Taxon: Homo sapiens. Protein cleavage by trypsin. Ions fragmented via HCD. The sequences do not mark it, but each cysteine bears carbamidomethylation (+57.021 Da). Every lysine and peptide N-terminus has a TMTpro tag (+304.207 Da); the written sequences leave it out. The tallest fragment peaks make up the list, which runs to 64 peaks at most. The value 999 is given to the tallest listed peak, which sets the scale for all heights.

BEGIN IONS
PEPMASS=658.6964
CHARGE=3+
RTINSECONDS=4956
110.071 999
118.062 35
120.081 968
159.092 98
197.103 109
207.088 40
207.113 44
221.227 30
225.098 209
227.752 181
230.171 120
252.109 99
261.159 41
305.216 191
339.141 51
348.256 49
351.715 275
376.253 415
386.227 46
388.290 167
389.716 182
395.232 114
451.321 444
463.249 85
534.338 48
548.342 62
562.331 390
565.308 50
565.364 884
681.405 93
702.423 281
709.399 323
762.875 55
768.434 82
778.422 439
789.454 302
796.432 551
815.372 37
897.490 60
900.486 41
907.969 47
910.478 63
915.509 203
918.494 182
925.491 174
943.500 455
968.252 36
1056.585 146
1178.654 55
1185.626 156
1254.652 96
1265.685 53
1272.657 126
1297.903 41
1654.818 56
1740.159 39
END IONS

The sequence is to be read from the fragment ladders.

The neutral mass calculated from the precursor m/z 658.6964 and charge 3+ is 1973.067 Da.

y ions, from the C-terminus, starting at water plus a proton (19.018):
y1 451.321: +432.303 = K(+304.21)
y2 565.364: +114.043 = N
y3 702.423: +137.059 = H
y4 789.454: +87.031 = S
y5 918.494: +129.040 = E
y7 1178.654: +260.160 = a gap, perhaps F + L/I
y8 1265.685: +87.031 = S
From: last y ion; to: whole peptide (MH+); difference: 708.39 = a gap, left open

From the N-terminus, the b series, with one proton (1.007) as its origin:
b1 376.253: +375.246 = A with the terminal +304.21
b2 562.331: +186.078 = W
b3 709.399: +147.068 = F
b4 796.432: +87.033 = S
b5 943.500: +147.068 = F
b6 1056.585: +113.085 = L/I
b7 1185.626: +129.041 = E
b8 1272.657: +87.031 = S
MH+ minus water minus the last b ion: 683.41 = a gap, left open

AWFSFLESHNK, calculated mass 1973.066 Da, is the peptide that was matched. The steps do not tell L from I, so the letters chosen there are not shown by the ladders.

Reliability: 99%
Labelled peaks:
451.32 → y1
565.36 → y2
702.42 → y3
351.72 → y3²⁺
789.45 → y4
395.23 → y4²⁺
918.49 → y5
1178.65 → y7
1265.69 → y8
376.25 → b1
562.33 → b2
709.40 → b3
796.43 → b4
943.50 → b5
1056.59 → b6
1185.63 → b7
1272.66 → b8
548.34 → y2-NH3
386.23 → y4-H2O²⁺
900.49 → y5-H2O
778.42 → b4-H2O
925.49 → b5-H2O
1254.65 → b8-H2O
348.26 → a1
534.34 → a2
681.41 → a3
768.43 → a4
915.51 → a5
197.10 → internal-SH-CO
207.09 → internal-SH-H2O
225.10 → internal-SH
252.11 → internal-HN
261.16 → internal-FL
339.14 → internal-SHN
110.07 → imm. H
120.08 → imm. F
159.09 → imm. W
305.22 → intact tag